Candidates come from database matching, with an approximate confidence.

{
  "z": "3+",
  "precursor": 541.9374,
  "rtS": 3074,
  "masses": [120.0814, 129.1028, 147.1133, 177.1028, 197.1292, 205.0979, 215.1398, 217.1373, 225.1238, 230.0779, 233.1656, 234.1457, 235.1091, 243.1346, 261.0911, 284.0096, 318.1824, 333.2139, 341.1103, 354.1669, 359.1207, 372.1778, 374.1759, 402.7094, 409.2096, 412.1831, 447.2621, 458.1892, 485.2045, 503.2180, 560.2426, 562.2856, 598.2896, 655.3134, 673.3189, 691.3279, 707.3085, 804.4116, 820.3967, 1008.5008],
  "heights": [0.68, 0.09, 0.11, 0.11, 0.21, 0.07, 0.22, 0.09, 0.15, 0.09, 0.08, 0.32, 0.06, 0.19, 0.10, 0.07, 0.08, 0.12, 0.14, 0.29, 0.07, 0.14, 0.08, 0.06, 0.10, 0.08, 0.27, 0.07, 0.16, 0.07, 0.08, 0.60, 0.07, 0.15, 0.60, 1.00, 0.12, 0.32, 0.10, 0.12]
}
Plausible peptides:
1) ELEMIGFIEN(+0.98)NVSK	85%
2) ELEMIGFIENN(+0.98)VSK	10%
The peaks do not settle the modification site.
Modifications: deamidation on N10 | Molecular formula: C71H114N16O25S | Theoretical neutral mass: 1622.7862 Da | Precursor mass error: +2.6 ppm | Backbone bonds with an ion: 12 of 13 | Protein's organism: Homo sapiens | Residues the ladder does not order: E1-L2
Fragment annotation under the best match: y6 691.3279, immonium F 120.0814, b6 673.3189, y5 562.2856, y7 804.4116, y2 234.1457, b3-H2O 354.1669, y4 447.2621, a2 215.1398, b2 243.1346, b4-H2O 485.2045, b2-H2O 225.1238, b6-H2O 655.3134, b3 372.1778, int(EN(+0.98)N-H2O) 341.1103, y3 333.2139, y9 1008.5008, int(GF-CO) 177.1028, y1 147.1133, int(EM) 261.0911, b7 820.3967, int(N(+0.98)N) 230.0779, y1-H2O 129.1028, int(LEM) 374.1759, int(IGF) 318.1824, int(GF) 205.0979, int(EN(+0.98)NV) 458.1892, b4 503.2180, b5-H2O 598.2896, int(EN(+0.98)N) 359.1207, y7^2 402.7094

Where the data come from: The sample was sourced from Homo sapiens. For digestion, trypsin was used. Ions fragmented via HCD.